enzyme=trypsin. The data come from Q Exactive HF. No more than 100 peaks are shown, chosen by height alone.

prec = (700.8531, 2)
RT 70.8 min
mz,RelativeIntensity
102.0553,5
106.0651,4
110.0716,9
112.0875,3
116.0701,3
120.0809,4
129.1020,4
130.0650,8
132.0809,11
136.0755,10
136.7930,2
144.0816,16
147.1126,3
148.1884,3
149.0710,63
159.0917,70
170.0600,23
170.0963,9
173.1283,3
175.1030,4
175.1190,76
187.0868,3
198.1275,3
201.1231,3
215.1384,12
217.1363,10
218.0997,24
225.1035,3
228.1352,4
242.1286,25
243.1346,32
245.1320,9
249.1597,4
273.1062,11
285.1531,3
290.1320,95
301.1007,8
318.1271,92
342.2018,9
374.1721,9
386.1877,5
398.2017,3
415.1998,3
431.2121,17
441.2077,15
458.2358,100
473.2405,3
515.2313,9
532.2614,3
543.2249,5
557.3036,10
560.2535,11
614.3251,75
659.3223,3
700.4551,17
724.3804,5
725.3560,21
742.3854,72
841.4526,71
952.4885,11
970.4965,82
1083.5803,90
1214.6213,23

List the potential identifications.
WMIEVQGVPADR
Estimated probability: 0.99
Alternatives: nothing close

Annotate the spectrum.
102.0553 (immonium E), 112.0875 (immonium R-NH3), 159.0917 (immonium W), 175.1190 (y1), 215.1384 (internal-IE-CO), 217.1363 (internal-MI-CO), 228.1352 (internal-VQ), 243.1346 (internal-IE), 245.1320 (internal-MI), 290.1320 (a2), 318.1271 (b2), 342.2018 (internal-IEV), 374.1721 (internal-MIE), 431.2121 (b3), 441.2077 (y4-NH3), 458.2358 (y4), 473.2405 (internal-MIEV), 532.2614 (a4), 557.3036 (y5), 560.2535 (b4), 614.3251 (y6), 659.3223 (b5), 724.3804 (y7-H2O), 725.3560 (y7-NH3), 742.3854 (y7), 841.4526 (y8), 952.4885 (y9-H2O), 970.4965 (y9), 1083.5803 (y10), 1214.6213 (y11)

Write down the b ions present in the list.
b2, b3, b4 and b5.